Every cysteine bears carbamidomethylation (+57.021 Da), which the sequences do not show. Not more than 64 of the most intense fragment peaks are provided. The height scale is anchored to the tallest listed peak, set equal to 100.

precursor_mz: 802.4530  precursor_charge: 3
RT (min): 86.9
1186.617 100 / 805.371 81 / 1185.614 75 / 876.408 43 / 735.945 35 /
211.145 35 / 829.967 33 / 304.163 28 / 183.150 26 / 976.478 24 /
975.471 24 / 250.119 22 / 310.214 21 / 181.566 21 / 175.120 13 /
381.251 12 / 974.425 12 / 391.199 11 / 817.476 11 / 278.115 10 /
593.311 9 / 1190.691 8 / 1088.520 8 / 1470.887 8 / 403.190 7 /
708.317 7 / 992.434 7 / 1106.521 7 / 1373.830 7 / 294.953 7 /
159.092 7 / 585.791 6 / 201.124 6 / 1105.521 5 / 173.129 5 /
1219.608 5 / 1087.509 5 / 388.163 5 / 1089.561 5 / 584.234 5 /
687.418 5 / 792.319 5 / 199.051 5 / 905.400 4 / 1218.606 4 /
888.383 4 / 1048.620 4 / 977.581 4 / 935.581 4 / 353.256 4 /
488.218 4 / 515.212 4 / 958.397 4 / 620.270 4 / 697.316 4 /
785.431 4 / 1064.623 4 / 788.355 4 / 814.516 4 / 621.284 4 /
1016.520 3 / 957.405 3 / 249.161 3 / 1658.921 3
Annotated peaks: y12²⁺ at 735.945 | y1 at 175.120 | y13²⁺ at 817.476 | y12 at 1470.887 | y11 at 1373.830 | imm. W at 159.092 | b3 at 388.163 | y11²⁺ at 687.418 | y7 at 935.581 | y8 at 1064.623
Sequence: NSWTK[Acetyl]IYPPLVEHLK[Acetyl]LQVR, 40%
Measured neutral mass: 2404.337 Da

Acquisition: The material is from Saccharomyces cerevisiae. Recorded for this sample: material: cells; medium: medium lacking leucine and uracil. The sample was digested using trypsin. Fragmentation: HCD; instrument: Orbitrap Eclipse.